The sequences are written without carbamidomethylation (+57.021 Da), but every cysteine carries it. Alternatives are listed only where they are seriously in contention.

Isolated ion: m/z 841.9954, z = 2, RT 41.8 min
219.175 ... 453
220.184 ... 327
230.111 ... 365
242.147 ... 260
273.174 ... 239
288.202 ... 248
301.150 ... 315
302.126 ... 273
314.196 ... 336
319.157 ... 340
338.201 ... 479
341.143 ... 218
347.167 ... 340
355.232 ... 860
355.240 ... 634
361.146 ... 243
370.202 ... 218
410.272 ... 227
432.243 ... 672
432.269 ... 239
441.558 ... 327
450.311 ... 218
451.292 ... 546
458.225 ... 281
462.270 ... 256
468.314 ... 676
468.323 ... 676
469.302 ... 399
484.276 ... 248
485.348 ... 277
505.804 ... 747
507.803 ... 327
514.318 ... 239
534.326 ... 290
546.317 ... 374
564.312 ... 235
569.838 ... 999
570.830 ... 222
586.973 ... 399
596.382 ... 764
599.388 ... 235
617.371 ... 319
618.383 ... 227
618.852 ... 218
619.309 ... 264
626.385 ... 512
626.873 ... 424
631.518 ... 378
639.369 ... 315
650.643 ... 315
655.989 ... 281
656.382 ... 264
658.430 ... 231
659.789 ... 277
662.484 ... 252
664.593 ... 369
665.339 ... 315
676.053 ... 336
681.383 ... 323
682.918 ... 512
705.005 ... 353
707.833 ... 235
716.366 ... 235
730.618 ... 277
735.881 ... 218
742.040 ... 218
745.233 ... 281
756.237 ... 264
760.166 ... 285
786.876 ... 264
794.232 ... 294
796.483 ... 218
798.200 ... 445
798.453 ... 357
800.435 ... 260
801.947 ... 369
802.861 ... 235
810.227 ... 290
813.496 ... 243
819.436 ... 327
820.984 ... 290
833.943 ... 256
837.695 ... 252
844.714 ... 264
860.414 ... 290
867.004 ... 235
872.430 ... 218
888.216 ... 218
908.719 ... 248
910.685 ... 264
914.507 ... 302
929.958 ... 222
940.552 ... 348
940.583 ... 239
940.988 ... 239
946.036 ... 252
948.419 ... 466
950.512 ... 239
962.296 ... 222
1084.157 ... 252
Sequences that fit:
* QILLQPVFAQLIQTA - 0.35
* anything else - 0.65
Precursor neutral mass: 1681.976 Da
Labelled peaks:
b2: 242.147
y3-H2O: 301.150
y3: 319.157
b3-NH3: 338.201
b3: 355.232
y4: 432.243
b4-H2O: 450.311
b4-NH3: 451.292
b4: 468.314
b5: 596.382

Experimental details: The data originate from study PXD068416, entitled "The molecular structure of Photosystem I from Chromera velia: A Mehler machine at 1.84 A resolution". Species: Chromera velia. Recorded for this sample: extract: in-gel tryptic digest. The peptides result from digestion with trypsin. Analysis was carried out on timsTOF SCP.